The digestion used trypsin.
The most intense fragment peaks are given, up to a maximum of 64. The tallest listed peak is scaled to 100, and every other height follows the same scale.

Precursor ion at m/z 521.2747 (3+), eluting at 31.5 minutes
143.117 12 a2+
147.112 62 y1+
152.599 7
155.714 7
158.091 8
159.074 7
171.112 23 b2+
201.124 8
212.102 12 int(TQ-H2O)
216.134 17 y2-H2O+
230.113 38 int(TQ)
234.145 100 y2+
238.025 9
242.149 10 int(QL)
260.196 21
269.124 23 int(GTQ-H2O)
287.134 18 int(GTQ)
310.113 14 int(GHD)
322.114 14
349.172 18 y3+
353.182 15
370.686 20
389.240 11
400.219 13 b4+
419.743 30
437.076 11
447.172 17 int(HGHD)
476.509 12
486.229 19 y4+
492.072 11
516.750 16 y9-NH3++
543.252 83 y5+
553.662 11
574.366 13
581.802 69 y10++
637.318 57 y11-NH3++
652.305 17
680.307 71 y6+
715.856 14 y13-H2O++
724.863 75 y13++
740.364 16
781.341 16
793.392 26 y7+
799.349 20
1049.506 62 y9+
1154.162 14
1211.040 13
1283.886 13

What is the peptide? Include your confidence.
LGTQLQQLHGHDSK (0.99)

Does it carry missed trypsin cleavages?
None.

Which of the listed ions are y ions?
y1, y2, y3, y4, y5, y6, y7, y9, y10 and y13.

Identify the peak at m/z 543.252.
The m/z 543.252 peak is y5+, meaning the last 5 residues (GHDSK), charge 1+.